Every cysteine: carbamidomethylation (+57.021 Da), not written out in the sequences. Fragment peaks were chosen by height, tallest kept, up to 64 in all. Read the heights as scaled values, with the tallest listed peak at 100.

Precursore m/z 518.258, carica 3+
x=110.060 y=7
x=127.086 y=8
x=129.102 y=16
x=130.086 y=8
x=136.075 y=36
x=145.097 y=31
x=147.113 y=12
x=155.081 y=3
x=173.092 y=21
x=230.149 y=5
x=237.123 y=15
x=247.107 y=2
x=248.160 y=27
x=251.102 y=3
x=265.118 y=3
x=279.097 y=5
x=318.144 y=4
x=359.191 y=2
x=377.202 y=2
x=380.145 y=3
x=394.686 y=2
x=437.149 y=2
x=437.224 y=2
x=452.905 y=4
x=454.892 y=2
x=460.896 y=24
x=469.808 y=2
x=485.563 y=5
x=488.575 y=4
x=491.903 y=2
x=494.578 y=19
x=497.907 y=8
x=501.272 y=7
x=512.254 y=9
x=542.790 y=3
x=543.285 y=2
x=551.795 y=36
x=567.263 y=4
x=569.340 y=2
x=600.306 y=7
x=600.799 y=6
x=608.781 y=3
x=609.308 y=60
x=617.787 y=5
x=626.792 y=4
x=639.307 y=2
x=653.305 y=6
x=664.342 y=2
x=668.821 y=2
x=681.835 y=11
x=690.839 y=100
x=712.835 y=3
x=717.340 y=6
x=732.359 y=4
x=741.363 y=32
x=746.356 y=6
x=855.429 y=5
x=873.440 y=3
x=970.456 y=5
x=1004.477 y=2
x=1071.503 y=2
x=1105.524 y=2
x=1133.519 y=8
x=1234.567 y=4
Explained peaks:
y1-H2O 129.102
y1-NH3 130.086
immonium Y 136.075
a2 145.097
y1 147.113
b2-H2O 155.081
b2 173.092
y2-H2O 230.149
TY-CO internal 237.123
TY-H2O internal 247.107
y2 248.160
YD-CO internal 251.102
TY internal 265.118
YD internal 279.097
b3-H2O 318.144
y3-H2O 359.191
y3 377.202
TYD internal 380.145
y7^2 437.224
y11^3 460.896
y12^3 494.578
y8^2 501.272
precursor-H2O^3 512.254
y9-H2O^2 542.790
y9-NH3^2 543.285
y9^2 551.795
y10-H2O^2 600.306
y10-NH3^2 600.799
y10^2 609.308
b11^2 653.305
y11-H2O^2 681.835
y11^2 690.839
y6 717.340
y12-H2O^2 732.359
y12^2 741.363
y7-H2O 855.429
y7 873.440
Peptide: ATYDTKRPNEETK
Assignment confidence: 99%
Next best: none
Modifications: none
Elemental formula: C65H105N19O25
Monoisotopic mass: 1551.7529 Da
Cleavages seen: 10 of 12
Protein match: E3 ubiquitin-protein ligase RBBP6 (RBBP6, Q7Z6E9)
Neutral mass: 1551.752 Da

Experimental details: Sampled organism(s): Homo sapiens. Recorded for this sample: strain: HEK293T; material: cells. Digestion of the proteins employed trypsin. Note that fragmentation was by HCD.